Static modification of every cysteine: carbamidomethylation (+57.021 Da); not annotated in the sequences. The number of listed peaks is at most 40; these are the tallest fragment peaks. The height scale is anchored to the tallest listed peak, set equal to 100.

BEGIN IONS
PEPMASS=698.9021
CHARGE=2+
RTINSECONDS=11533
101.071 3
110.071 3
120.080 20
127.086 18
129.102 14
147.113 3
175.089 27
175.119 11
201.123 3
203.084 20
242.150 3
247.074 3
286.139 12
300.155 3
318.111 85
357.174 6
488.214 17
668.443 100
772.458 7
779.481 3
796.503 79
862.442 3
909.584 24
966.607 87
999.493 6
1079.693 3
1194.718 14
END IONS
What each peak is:
mz,ion
175.119,y1
668.443,y6
796.503,y7
909.584,y8
966.607,y9
1079.693,y10
1194.718,y11
203.084,b2
318.111,b3
488.214,b5
779.481,y7-NH3
175.089,a2
242.150,internal IQ
247.074,internal MD
286.139,internal DLG
101.071,imm(Q)
First choice: AMDLGIQPLAVIR
ID confidence: fair
Lower-ranked matches: AMDLGIQPLAVLR [speculative]
I/L variants: identical fragment masses.

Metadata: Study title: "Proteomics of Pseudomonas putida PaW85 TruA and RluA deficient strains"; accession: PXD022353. Sample species: Pseudomonas putida KT2440. Recorded for this sample: strain: PaW85 (KT2440 isogenic); material: whole cells; genotype: rluA deletion; medium: M9 glucose + casamino acids; time: mid-log phase. Enzymatic digestion was performed using trypsin. Instrument | LTQ Orbitrap XL.